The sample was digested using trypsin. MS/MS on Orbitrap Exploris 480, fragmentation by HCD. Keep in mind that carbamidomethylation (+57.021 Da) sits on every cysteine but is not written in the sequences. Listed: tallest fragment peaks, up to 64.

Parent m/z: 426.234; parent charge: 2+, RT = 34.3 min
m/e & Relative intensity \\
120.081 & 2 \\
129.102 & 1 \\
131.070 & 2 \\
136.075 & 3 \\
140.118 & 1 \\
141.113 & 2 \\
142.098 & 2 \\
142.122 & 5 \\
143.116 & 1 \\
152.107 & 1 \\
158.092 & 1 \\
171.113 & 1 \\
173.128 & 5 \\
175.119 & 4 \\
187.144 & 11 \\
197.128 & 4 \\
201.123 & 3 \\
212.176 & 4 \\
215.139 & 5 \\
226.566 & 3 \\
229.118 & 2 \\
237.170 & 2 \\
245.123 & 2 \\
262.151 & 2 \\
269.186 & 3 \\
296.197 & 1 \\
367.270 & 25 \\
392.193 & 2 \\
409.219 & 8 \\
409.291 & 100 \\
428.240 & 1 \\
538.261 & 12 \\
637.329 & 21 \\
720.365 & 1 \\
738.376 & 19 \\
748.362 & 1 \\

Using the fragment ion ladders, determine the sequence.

The precursor has m/z 426.234 and charge 2+, which gives a neutral mass of 850.453 Da.

We read the y series from the C-terminus, starting from water plus a proton (19.018):
y1 175.119: +156.101 = R
y2 262.151: +87.032 = S
y3 409.219: +147.068 = F
y4 538.261: +129.042 = E
y5 637.329: +99.068 = V
y6 738.376: +101.047 = T
Spacing between the final y ion and MH+: 113.08 = L/I

The sequence assigned to this spectrum is ITVEFSR, and its computed mass is 850.455 Da. The ladders do not distinguish L from I.

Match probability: 99%
Peak annotations:
637.329 → y5+
738.376 → y6+
538.261 → y4+
187.144 → a2+
409.219 → y3+
215.139 → b2+
197.128 → b2-H2O+
175.119 → y1+
245.123 → y2-NH3+
392.193 → y3-NH3+
120.081 → immonium F
262.151 → y2+
720.365 → y6-H2O+
296.197 → b3-H2O+
158.092 → y1-NH3+